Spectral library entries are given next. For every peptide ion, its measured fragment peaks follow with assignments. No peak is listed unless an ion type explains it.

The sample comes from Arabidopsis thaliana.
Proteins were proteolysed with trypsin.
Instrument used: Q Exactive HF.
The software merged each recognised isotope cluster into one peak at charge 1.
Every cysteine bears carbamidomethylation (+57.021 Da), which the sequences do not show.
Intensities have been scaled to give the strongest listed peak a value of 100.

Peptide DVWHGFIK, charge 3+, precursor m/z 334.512
72.0813 | 19 immonium V; 84.0813 | 15 immonium K-NH3; 86.0969 | 24 immonium L/I; 88.0397 | 12 a1; 110.0715 | 7 immonium H; 120.0810 | 7 immonium F; 129.1023 | 22 y1-H2O; 130.0863 | 17 y1-NH3
147.1127 | 25 y1; 159.0916 | 33 immonium W; 187.1075 | 100 a2; 195.0871 | 4 int. HG; 197.0923 | 5 b2-H2O; 205.0963 | 1 int. GF; 215.1025 | 5 b2; 260.1960 | 7 y2
324.1448 | 20 int. WH; 342.1567 | 5 int. HGF; 381.1665 | 3 int. WHG; 407.2631 | 1 y3; 455.2381 | 5 int. HGFI; 464.2863 | 20 y4; 528.2330 | 5 int. WHGF; 601.3448 | 49 y5
770.3971 | 54 y6-NH3; 787.4238 | 45 y6
Confidence: 0.99

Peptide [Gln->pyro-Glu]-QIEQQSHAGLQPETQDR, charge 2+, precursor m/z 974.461
175.1187 | 3 y1; 482.2249 | 1 b4; 519.2522 | 2 y4; 610.2833 | 1 b5; 626.3058 | 2 y11^2; 697.3171 | 1 b6; 745.3472 | 15 y6; 806.3784 | 2 a7
816.3616 | 2 b7-H2O; 834.3711 | 4 b7; 873.4062 | 4 y7; 905.4088 | 5 b8; 962.4312 | 2 b9; 965.4608 | 3 parent-H2O^2; 965.9506 | 6 parent-NH3^2; 986.4882 | 1 y8
1043.5117 | 9 y9; 1075.5146 | 4 b10; 1114.5483 | 7 y10; 1203.5739 | 9 b11; 1251.6055 | 3 y11; 1338.6370 | 6 y12; 1594.7587 | 1 y14; 1773.8145 | 1 b16
1947.9142 | 100 parent
Confidence: 0.99